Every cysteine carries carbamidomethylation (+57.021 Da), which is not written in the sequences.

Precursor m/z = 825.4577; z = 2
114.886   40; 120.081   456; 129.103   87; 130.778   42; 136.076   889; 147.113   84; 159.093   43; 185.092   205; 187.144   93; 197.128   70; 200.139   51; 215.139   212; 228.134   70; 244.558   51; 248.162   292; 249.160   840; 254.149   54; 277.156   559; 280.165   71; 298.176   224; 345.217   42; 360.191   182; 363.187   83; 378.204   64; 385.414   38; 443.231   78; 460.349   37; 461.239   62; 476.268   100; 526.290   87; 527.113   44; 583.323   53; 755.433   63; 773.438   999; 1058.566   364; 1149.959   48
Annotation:
m/z 773.438: y7+
m/z 136.076: Y immonium
m/z 249.160: a2+
m/z 277.156: b2+
m/z 1058.566: y10+
m/z 248.162: y2+
m/z 298.176: int. PSI
m/z 215.139: int. LT
m/z 185.092: int. PS
m/z 360.191: b3-H2O+
m/z 476.268: y4+
m/z 187.144: int. LT-CO
m/z 129.103: y1-H2O+
m/z 526.290: int. PSILD
m/z 147.113: y1+
m/z 363.187: y3+
m/z 280.165: int. PSI-H2O
m/z 197.128: int. LT-H2O
m/z 378.204: b3+
m/z 755.433: y7-H2O+
m/z 461.239: b4-H2O+
Top hit: YLTTLGIDPSILDTK (90%)
Calculated mass: 1648.8924 Da | Cleavages seen: 8 of 14 | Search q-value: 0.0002 | Protein: Exocyst complex component Sec3 PIP2-binding N-terminal domain-containing protein (SMACR_00690, A0A8S8ZXZ4) | Taxon: Sordaria macrospora | Neutral mass: 1648.901 Da

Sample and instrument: Sample source (organism): Sordaria macrospora. The sample: material: mycelium, biotin affinity-enriched proteins; medium: Biomalt maize medium. The proteins underwent trypsin digestion. Spectrometer: Q Exactive HF. Fragment m/z values are singly charged equivalents where a charge could be assigned, and as recorded otherwise.